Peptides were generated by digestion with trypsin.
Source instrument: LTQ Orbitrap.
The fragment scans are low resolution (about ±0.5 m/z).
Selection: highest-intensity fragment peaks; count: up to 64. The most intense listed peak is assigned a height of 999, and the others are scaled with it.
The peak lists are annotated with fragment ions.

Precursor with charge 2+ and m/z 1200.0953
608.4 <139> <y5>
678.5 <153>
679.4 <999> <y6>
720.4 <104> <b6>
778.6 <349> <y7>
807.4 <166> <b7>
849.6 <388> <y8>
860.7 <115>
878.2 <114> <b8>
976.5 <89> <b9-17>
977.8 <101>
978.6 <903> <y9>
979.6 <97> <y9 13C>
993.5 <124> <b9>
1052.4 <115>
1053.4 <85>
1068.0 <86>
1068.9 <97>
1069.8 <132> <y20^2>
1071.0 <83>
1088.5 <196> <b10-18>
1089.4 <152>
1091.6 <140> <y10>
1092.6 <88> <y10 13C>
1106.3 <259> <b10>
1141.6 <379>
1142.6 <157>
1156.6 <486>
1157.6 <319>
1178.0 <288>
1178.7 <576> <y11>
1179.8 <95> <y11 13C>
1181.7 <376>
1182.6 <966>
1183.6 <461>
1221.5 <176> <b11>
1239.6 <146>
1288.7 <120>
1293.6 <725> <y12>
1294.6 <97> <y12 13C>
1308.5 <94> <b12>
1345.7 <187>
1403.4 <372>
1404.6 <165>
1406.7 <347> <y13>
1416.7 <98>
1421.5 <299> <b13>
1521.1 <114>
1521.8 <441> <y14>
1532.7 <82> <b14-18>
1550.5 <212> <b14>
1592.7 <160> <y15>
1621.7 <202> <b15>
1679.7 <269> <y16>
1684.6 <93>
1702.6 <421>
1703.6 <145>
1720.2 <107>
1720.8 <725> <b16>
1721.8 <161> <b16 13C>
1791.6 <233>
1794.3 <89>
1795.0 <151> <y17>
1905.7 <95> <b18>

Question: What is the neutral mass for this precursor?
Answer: The m/z less the proton mass (1.00728), all multiplied by 2, is 2398.176 Da.

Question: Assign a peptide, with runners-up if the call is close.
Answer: NFLTEDSADLDSIEAVANEVLK[+6.0201], 0.99

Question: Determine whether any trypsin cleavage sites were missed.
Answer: Zero.

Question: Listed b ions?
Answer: b6, b7, b8, b9, b10, b11, b12, b13, b14, b15, b16 and b18.